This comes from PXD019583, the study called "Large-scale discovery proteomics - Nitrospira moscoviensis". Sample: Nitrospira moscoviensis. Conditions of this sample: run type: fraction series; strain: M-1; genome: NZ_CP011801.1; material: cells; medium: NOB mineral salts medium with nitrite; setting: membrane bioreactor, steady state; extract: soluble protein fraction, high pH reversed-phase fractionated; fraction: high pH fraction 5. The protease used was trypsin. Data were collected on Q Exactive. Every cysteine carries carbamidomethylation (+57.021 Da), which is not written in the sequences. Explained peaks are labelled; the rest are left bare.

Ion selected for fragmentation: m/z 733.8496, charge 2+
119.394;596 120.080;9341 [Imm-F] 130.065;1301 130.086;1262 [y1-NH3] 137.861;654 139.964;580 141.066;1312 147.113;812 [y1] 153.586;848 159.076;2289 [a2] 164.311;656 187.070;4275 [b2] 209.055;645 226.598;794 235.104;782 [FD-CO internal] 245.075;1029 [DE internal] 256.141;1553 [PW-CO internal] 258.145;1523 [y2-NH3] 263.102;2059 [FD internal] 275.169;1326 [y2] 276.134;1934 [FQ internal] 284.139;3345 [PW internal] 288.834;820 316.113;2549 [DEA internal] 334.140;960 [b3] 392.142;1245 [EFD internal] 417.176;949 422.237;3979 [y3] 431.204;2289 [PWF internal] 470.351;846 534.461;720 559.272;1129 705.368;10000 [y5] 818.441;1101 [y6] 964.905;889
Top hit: GEFDEAIPWFQK
Probability: 0.99
Other possibilities: -
From protein: Tetratricopeptide repeat protein (NITMOv2_0946, A0A0K2G8W4)
Order not fixed by the main ion series: G1-E2, D4-A6, P8-W9